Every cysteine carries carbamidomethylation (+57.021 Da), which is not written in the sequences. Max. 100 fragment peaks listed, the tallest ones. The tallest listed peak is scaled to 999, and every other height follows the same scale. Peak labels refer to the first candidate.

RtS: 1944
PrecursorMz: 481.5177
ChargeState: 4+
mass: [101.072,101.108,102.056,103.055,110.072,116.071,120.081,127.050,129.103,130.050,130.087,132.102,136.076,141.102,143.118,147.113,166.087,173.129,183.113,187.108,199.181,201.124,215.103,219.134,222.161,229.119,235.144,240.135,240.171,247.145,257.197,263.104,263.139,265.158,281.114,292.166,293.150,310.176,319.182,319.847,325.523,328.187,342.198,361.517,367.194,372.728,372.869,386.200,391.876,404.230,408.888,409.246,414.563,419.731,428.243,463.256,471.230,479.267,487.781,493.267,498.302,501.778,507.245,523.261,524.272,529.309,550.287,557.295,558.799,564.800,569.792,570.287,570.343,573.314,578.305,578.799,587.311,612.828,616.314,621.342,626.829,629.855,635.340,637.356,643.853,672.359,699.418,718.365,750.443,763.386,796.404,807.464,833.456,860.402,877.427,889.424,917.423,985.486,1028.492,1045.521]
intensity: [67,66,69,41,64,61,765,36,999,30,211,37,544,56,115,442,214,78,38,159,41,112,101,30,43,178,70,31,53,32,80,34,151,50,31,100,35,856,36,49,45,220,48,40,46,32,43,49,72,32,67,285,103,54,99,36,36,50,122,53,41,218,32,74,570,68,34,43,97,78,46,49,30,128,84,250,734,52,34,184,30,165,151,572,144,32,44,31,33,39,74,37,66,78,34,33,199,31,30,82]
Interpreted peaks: 147.113 is y1 +K; 310.176 is y2 +Y; 409.246 is y3 +V; 524.272 is y4 +D; 637.356 is y5 +L; 319.182 is y5^2+; 750.443 is y6 +L; 807.464 is y7 +G; 404.230 is y7^2+; 257.197 is b2 +KK; 129.103 is b2^2+; 428.243 is b8^2+; 501.778 is b9^2+ +F; 558.799 is b10^2+ +N; 372.869 is b10^3+; 587.311 is b11^2+ +G; 391.876 is b11^3+; 643.853 is b12^2+ +L; 130.087 is y1-NH3; 292.166 is y2-H2O; 293.150 is y2-NH3; 507.245 is y4-NH3; 240.171 is b2-NH3; 419.731 is b8-NH3^2+; 493.267 is b9-NH3^2+; 550.287 is b10-NH3^2+; 578.305 is b11-H2O^2+; 578.799 is b11-NH3^2+; 635.340 is b12-NH3^2+; 101.108 is a1; 187.108 is internal DV-CO; 201.124 is internal LD-CO; 215.103 is internal DV; 229.119 is internal LD; 235.144 is internal VY-CO; 263.139 is internal VY; 328.187 is internal LDV; 471.230 is internal GERQ; 101.072 is Imm-Q; 102.056 is Imm-E; 120.081 is Imm-F; 136.076 is Imm-Y
Top candidate: KKGAGERQFNGLLDVYK (0.99)
Elemental formula: C86H139N25O25
Precursor mass error: +2.2 ppm
Intensity explained: 72%
Cleavages seen: 10 of 16
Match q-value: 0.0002
Organism: Macrostomum lignano

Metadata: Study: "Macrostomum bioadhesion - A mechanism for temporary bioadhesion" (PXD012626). The sample material stems from Macrostomum lignano. Experimental condition: strain: DV1; material: tail tissue; extract: deglycosylated. Protein cleavage by Lys-N. The peptide ions were fragmented by HCD; the mass spectrometer was Q Exactive.